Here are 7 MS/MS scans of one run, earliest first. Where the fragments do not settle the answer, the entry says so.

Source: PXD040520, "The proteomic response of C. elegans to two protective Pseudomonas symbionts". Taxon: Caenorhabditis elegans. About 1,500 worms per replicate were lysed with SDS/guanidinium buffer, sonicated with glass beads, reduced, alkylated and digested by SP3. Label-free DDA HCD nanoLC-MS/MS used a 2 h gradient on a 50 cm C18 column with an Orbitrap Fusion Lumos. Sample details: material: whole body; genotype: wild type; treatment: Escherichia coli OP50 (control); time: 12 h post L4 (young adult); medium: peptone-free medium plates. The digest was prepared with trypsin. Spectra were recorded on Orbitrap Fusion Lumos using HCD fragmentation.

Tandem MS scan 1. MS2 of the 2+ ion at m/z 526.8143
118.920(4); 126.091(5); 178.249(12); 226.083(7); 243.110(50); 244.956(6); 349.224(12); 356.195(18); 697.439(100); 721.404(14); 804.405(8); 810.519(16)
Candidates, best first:
1. NQLPVTKPR (high, 90%)
Stretches of unproven order: N1-Q2, P4-R9
Peak identities: 697.439 y6; 349.224 y6 2+; 810.519 y7; 243.110 b2; 356.195 b3; 226.083 b2-NH3

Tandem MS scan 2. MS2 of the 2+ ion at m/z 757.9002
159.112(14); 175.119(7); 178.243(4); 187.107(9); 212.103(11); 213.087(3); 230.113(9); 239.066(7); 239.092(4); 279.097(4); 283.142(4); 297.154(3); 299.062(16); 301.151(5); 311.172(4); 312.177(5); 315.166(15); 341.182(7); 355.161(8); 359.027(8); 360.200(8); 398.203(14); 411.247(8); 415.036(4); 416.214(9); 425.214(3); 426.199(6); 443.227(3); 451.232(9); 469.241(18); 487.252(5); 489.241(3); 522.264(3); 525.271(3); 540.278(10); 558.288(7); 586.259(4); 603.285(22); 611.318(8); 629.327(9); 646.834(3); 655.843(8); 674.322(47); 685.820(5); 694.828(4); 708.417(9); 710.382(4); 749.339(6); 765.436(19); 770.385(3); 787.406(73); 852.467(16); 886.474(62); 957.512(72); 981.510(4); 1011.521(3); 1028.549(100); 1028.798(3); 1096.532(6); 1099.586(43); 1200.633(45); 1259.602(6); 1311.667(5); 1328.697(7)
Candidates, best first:
1. SVQTAAAVIANENAR (very high, 99%)
Stretches of unproven order: S1-V2, N13-A14
Peak identities: 175.119 y1; 360.200 y3; 489.241 y4; 603.285 y5; 674.322 y6; 787.406 y7; 886.474 y8; 957.512 y9; 1028.549 y10; 1099.586 y11; 1200.633 y12; 1328.697 y13; 187.107 b2; 315.166 b3; 416.214 b4; 487.252 b5; 558.288 b6; 629.327 b7; 586.259 y5-NH3; 770.385 y7-NH3; 1011.521 y10-NH3; 1311.667 y13-NH3; 655.843 y13-H2O 2+; 297.154 b3-H2O; 398.203 b4-H2O; 469.241 b5-H2O; 540.278 b6-H2O; 611.318 b7-H2O; 710.382 b8-H2O; 159.112 a2; 212.103 QT-H2O internal; 230.113 QT internal; 283.142 QTA-H2O internal; 301.151 QTA internal

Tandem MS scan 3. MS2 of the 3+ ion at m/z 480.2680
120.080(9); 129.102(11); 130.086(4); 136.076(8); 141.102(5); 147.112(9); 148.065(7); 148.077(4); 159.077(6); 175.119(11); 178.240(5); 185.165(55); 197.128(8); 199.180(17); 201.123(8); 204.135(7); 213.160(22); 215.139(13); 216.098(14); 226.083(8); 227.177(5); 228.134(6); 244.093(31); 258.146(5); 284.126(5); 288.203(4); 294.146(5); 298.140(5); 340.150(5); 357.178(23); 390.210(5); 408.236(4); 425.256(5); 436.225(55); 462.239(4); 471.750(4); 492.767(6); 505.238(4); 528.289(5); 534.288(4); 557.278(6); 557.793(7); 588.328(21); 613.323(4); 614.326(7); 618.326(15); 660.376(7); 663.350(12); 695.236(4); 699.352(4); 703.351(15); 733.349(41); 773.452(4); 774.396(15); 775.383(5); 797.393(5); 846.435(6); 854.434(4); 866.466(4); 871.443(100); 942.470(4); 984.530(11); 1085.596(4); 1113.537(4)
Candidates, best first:
1. KPVEQTTSLPNPK (low, 60%)
Peak identities: 147.112 y1; 228.134 y4 2+; 557.793 y10 2+; 871.443 b8; 436.225 b8 2+; 984.530 b9; 492.767 b9 2+; 129.102 y1-H2O; 130.086 y1-NH3; 854.434 b8-NH3; 357.178 VEQ internal

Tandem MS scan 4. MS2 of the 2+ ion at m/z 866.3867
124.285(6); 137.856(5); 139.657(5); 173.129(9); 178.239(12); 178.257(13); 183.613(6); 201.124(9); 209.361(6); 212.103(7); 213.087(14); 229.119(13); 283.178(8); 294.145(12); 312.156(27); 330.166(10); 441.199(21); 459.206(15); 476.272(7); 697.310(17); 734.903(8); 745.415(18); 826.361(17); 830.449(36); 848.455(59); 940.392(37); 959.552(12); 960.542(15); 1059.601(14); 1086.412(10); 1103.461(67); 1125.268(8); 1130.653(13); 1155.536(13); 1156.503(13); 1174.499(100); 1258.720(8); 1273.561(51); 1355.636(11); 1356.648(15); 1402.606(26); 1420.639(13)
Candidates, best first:
1. ETVEVAYNEGC[Carbamidomethyl]ASFR (very high, 99%)
Stretches of unproven order: E1-V3, G10-R15
Peak identities: 697.310 y6; 826.361 y7; 940.392 y8; 1103.461 y9; 1174.499 y10; 1273.561 y11; 1402.606 y12; 330.166 b3; 459.206 b4; 1156.503 y10-H2O; 213.087 b2-H2O; 312.156 b3-H2O; 441.199 b4-H2O; 173.129 TV-CO internal; 201.124 TV internal; 229.119 VE internal

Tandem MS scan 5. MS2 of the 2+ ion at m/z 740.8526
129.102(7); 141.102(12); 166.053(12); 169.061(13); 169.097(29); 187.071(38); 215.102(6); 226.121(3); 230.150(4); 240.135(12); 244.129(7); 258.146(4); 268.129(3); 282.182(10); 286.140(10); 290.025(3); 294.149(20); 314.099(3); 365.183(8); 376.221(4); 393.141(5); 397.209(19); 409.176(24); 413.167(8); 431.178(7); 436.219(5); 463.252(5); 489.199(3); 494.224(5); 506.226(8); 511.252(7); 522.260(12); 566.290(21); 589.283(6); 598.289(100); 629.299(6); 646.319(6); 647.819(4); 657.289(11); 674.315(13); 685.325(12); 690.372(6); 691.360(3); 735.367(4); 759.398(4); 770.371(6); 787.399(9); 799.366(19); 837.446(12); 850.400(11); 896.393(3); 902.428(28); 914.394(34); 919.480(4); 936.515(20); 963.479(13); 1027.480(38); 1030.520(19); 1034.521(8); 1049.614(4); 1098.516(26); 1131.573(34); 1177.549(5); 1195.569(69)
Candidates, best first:
1. EGVPALDNYLDKM[Oxidation] (very high, 99%)
Stretches of unproven order: E1-G2
Peak identities: 166.053 y1; 294.149 y2; 409.176 y3; 522.260 y4; 685.325 y5; 799.366 y6; 914.394 y7; 1027.480 y8; 1098.516 y9; 1195.569 y10; 598.289 y10 2+; 647.819 y11 2+; 187.071 b2; 286.140 b3; 230.150 y2-CH4SO; 735.367 y6-CH4SO; 850.400 y7-CH4SO; 963.479 y8-CH4SO; 1034.521 y9-CH4SO; 1131.573 y10-CH4SO; 1177.549 y10-H2O; 566.290 y10-CH4SO 2+; 589.283 y10-H2O 2+; 169.061 b2-H2O; 268.129 b3-H2O; 365.183 b4-H2O; 436.219 b5-H2O; 258.146 a3; 141.102 PA-CO internal; 169.097 PA internal; 244.129 DK internal; 282.182 PAL internal; 393.141 DNY internal; 397.209 PALD internal; 506.226 LDNY internal; 511.252 PALDN internal; 674.315 PALDNY internal

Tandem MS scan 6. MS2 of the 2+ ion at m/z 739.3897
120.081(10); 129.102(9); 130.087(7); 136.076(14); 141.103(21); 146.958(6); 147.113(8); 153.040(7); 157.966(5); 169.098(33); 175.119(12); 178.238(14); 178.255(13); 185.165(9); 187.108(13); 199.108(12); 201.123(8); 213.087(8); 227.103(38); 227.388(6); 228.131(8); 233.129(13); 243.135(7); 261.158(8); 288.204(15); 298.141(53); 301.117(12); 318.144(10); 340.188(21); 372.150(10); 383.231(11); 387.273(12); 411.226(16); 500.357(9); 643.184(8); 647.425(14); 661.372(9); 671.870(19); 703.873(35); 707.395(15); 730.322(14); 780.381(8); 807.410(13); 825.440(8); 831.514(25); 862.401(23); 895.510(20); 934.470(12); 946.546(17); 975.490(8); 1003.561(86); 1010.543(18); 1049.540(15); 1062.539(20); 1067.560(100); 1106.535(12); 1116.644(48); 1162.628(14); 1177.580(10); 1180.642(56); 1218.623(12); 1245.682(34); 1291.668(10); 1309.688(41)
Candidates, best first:
1. APELGDTM[Oxidation]FLVLR (very high, 99%)
Stretches of unproven order: T7-M8
Peak identities: 175.119 y1; 288.204 y2; 387.273 y3; 500.357 y4; 647.425 y5; 895.510 y7; 1010.543 y8; 1067.560 y9; 1180.642 y10; 1309.688 y11; 703.873 y12 2+; 169.098 b2; 298.141 b3; 411.226 b4; 831.514 y7-CH4SO; 1003.561 y9-CH4SO; 1049.540 y9-H2O; 1116.644 y10-CH4SO; 1162.628 y10-H2O; 1245.682 y11-CH4SO; 1291.668 y11-H2O; 671.870 y12-CH4SO 2+; 141.103 a2; 383.231 a4; 707.395 precursor-CH4SO 2+; 199.108 PE-CO internal; 227.103 PE internal; 243.135 EL internal; 340.188 PEL internal; 120.081 imm. F

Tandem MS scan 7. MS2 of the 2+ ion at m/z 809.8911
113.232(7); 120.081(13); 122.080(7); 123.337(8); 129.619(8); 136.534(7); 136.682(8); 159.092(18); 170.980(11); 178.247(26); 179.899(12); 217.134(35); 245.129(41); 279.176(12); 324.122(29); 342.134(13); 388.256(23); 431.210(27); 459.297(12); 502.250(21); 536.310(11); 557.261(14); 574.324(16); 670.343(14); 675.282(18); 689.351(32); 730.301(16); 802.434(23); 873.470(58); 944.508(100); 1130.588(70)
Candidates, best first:
1. EDPFWAAIDDALQK (very high, 99%)
Stretches of unproven order: E1-P3, L12-K14
Peak identities: 388.256 y3; 459.297 y4; 574.324 y5; 689.351 y6; 802.434 y7; 873.470 y8; 944.508 y9; 1130.588 y10; 342.134 b3; 675.282 b5; 324.122 b3-H2O; 217.134 PF-CO internal; 245.129 PF internal; 431.210 PFW internal; 502.250 PFWA internal; 120.081 imm. F; 159.092 imm. W